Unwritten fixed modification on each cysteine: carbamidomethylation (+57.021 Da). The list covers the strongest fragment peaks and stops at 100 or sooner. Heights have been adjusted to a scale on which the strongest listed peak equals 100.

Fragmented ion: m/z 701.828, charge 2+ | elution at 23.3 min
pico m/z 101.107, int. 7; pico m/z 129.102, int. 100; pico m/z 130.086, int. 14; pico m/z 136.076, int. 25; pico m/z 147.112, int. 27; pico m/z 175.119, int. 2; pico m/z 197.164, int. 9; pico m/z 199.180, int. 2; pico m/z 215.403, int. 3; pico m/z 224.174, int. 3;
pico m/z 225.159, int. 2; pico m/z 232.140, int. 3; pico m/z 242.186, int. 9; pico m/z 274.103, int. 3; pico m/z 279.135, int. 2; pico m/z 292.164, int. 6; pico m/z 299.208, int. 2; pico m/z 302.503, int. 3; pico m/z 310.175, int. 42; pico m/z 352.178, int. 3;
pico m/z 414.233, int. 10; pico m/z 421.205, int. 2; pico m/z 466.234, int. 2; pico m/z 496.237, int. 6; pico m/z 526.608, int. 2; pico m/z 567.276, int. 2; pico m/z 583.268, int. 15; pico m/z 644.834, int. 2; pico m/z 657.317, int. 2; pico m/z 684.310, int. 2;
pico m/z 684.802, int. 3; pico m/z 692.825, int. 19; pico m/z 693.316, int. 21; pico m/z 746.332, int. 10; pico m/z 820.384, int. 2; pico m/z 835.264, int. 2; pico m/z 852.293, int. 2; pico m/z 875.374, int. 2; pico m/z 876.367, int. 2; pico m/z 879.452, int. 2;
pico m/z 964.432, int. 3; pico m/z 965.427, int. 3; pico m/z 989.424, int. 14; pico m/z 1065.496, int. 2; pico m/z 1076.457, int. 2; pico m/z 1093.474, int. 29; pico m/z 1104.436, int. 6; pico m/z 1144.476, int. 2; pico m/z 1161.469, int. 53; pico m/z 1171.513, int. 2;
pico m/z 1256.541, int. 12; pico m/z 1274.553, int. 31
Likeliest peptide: KLGDNEYSGEYK - 0.99
Modified residues: none
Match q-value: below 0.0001
Protein: Apolipophorins (100120378, A0A7M7G5E8)
Protein's organism: Nasonia vitripennis
Neutral mass: 1401.641 Da
Order not shown by the fragments: none
Assignments:
* 101.107 = a1
* 129.102 = y1-H2O
* 130.086 = y1-NH3
* 136.076 = immonium Y
* 147.112 = y1
* 224.174 = b2-H2O
* 225.159 = b2-NH3
* 242.186 = b2
* 274.103 = SGE internal
* 292.164 = y2-H2O
* 299.208 = b3
* 310.175 = y2
* 414.233 = b4
* 421.205 = y3-H2O
* 496.237 = y4
* 583.268 = y5
* 657.317 = b6
* 692.825 = precursor-H2O^2
* 693.316 = precursor-NH3^2
* 746.332 = y6
* 820.384 = b7
* 875.374 = y7
* 964.432 = b9
* 965.427 = b9 M+1
* 989.424 = y8
* 1076.457 = b10-NH3
* 1093.474 = b10
* 1104.436 = y9
* 1161.469 = y10
* 1256.541 = b11
* 1274.553 = y11

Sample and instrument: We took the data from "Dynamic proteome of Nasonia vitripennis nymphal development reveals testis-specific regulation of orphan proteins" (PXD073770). Organism of origin: Nasonia vitripennis. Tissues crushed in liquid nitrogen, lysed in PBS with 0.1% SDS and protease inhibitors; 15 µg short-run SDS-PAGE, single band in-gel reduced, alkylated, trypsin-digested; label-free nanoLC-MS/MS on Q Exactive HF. Proteins were cut into peptides with trypsin. Analysis was carried out on Q Exactive HF.